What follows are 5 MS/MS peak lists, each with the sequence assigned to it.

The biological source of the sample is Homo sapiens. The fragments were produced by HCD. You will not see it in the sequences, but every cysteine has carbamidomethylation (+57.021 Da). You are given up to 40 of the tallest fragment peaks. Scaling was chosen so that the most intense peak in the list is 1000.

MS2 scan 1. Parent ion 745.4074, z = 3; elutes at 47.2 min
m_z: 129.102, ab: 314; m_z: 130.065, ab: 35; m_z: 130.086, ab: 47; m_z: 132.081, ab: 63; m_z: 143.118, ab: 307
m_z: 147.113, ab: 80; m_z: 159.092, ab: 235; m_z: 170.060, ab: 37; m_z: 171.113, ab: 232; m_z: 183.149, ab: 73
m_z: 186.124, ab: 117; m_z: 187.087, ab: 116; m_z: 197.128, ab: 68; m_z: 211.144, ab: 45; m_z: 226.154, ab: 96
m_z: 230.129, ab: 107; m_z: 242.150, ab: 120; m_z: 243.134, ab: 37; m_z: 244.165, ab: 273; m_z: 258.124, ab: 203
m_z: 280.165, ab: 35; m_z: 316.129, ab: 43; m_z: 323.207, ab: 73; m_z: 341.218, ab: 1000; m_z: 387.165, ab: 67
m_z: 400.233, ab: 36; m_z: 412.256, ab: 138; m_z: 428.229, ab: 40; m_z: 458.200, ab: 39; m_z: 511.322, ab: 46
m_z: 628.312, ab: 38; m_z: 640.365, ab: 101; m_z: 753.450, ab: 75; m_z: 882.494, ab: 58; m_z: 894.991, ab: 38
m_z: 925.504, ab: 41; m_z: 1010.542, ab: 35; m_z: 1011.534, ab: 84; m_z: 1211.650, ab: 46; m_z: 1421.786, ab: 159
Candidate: AVAWEAGKPLSIEEIEVAPPK
Confidence in the match: 99%
Next best: none found
Elemental formula: C103H164N24O31 | Calculated mass: 2233.1994 Da | Precursor error: +0.4 ppm | From protein: Alcohol dehydrogenase class-3 (ADH5, P11766) | Neutral mass: 2233.200 Da
Explained peaks: y1-H2O (129.102) | y1-NH3 (130.086) | a2 (143.118) | y1 (147.113) | immonium W (159.092) | b2 (171.113) | int(PL-CO) (183.149) | int(GK) (186.124) | int(PL) (211.144) | y2-H2O (226.154) | int(AW-CO) (230.129) | b3 (242.150) | int(IE) (243.134) | y2 (244.165) | int(AW) (258.124) | int(WE) (316.129) | y3-H2O (323.207) | y3 (341.218) | int(AWE) (387.165) | a4 (400.233) | y4 (412.256) | b4 (428.229) | int(AWEA) (458.200) | y5 (511.322) | b6 (628.312) | y6 (640.365) | y7 (753.450) | y8 (882.494) | y17-H2O++ (894.991) | y9 (1011.534) | y11 (1211.650) | y13 (1421.786)

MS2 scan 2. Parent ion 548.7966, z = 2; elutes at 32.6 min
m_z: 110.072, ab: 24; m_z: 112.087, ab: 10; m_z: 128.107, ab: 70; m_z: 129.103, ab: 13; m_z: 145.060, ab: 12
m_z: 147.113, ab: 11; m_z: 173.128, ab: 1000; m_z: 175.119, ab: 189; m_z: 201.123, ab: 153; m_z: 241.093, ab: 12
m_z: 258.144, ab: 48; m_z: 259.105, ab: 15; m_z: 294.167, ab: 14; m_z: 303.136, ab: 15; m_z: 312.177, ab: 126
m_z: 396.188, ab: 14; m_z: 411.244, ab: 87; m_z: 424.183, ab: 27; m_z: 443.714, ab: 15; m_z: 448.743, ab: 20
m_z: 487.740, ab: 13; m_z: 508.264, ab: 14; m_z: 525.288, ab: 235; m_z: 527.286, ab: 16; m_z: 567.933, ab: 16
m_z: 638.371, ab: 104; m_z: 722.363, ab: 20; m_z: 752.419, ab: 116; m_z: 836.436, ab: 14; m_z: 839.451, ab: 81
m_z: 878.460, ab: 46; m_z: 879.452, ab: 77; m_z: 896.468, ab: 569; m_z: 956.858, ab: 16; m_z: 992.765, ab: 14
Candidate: SIGSNLNVHR
Confidence in the match: 99%
Next best: none found
Elemental formula: C45H77N17O15 | Calculated mass: 1095.5785 Da | Precursor error: +0.1 ppm | From protein: Zinc finger protein 317 (ZNF317, Q96PQ6) | Neutral mass: 1095.579 Da
Explained peaks: immonium H (110.072) | immonium R-NH3 (112.087) | int(GS) (145.060) | a2 (173.128) | y1 (175.119) | b2 (201.123) | int(GSN-H2O) (241.093) | b3 (258.144) | int(GSN) (259.105) | y2-H2O (294.167) | y2 (312.177) | y3 (411.244) | y8++ (448.743) | y4-NH3 (508.264) | y4 (525.288) | y5 (638.371) | y6 (752.419) | y7 (839.451) | y8-H2O (878.460) | y8-NH3 (879.452) | y8 (896.468)

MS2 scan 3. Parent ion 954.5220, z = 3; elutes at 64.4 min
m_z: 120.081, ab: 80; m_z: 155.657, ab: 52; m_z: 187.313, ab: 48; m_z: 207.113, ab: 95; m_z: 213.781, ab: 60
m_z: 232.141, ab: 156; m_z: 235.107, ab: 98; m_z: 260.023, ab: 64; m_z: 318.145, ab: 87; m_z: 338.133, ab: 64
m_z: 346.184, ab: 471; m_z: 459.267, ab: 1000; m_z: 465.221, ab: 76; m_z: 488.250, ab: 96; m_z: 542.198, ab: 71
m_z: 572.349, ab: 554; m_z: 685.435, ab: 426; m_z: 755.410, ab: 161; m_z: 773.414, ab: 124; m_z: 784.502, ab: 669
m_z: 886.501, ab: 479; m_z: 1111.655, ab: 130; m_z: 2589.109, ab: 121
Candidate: SFITGPAVIPGYFSVDVNNVVLILNGR
Confidence in the match: 90%
Next best: none found
Elemental formula: C133H209N33O37 | Calculated mass: 2860.5487 Da | Precursor error: -1.6 ppm | From protein: Ribitol-5-phosphate xylosyltransferase 1 (RXYLT1, Q9Y2B1) | Neutral mass: 2860.544 Da
Explained peaks: immonium F (120.081) | a2 (207.113) | y2 (232.141) | b2 (235.107) | int(PGY) (318.145) | y3 (346.184) | y4 (459.267) | b5-H2O (488.250) | y5 (572.349) | y6 (685.435) | b8-H2O (755.410) | b8 (773.414) | y7 (784.502) | b9 (886.501) | y10 (1111.655)

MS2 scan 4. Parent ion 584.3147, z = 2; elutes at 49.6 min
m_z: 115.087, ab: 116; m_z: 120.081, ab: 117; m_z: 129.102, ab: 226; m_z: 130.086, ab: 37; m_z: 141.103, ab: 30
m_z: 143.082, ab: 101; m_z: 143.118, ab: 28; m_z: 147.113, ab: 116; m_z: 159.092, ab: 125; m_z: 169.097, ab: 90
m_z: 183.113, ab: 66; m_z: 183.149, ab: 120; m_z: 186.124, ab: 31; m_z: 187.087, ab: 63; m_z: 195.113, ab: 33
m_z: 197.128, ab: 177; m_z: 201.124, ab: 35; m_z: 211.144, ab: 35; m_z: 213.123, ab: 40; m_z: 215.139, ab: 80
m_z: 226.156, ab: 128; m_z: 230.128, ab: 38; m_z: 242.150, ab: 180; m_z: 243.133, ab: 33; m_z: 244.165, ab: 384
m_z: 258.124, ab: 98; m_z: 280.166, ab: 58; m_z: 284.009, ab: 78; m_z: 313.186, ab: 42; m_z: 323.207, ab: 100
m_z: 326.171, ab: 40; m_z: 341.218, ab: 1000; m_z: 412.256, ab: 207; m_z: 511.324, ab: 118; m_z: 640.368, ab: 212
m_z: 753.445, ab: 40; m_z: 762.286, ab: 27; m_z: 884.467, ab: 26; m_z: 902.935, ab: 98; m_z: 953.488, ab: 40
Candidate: (carb)-IEEIEVAPPK
Confidence in the match: 99%
Next best: none found
Elemental formula: C52H86N12O18 | Calculated mass: 1166.6183 Da | Precursor error: -3.0 ppm | Neutral mass: 1166.615 Da
Explained peaks: a1 (129.102) | y1-NH3 (130.086) | int(AP-CO) (141.103) | y1 (147.113) | int(AP) (169.097) | int(PP) (195.113) | int(EI-CO) (215.139) | y2-H2O (226.156) | int(EI) (243.133) | y2 (244.165) | y3-H2O (323.207) | y3 (341.218) | y4 (412.256) | y5 (511.324) | y6 (640.368) | y7 (753.445)

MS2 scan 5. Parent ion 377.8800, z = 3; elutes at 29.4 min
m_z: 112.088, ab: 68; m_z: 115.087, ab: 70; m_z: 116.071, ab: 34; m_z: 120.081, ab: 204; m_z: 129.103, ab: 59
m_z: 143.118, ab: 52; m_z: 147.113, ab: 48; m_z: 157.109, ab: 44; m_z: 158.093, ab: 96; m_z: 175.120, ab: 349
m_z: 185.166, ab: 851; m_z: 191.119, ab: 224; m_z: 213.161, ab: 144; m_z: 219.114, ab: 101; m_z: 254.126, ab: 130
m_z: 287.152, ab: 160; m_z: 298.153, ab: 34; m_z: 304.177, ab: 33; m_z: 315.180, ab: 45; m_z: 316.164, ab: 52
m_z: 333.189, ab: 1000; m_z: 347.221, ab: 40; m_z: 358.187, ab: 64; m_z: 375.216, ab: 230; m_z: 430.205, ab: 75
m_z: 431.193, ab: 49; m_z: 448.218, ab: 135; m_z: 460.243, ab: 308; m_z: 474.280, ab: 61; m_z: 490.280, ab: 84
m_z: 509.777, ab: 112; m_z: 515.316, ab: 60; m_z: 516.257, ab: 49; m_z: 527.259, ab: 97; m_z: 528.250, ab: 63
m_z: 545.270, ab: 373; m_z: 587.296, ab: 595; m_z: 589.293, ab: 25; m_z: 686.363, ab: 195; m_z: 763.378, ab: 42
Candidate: IVAFRPN(deam)GTR
Confidence in the match: 99%
Next best: none found
Elemental formula: C50H82N16O14 | Calculated mass: 1130.6196 Da | Precursor error: -1.3 ppm | From protein: Contactin-5 (CNTN5, O94779) | Neutral mass: 1130.618 Da
Explained peaks: immonium R-NH3 (112.088) | immonium F (120.081) | y1-H2O (157.109) | y1-NH3 (158.093) | y1 (175.120) | a2 (185.166) | int(AF-CO) (191.119) | b2 (213.161) | int(AF) (219.114) | int(FR) (304.177) | y3-H2O (315.180) | y3-NH3 (316.164) | y3 (333.189) | int(AFR) (375.216) | y4-H2O (430.205) | y4-NH3 (431.193) | y4 (448.218) | y8++ (460.243) | y9++ (509.777) | int(FRPN(deam)) (516.257) | y5-H2O (527.259) | y5 (545.270)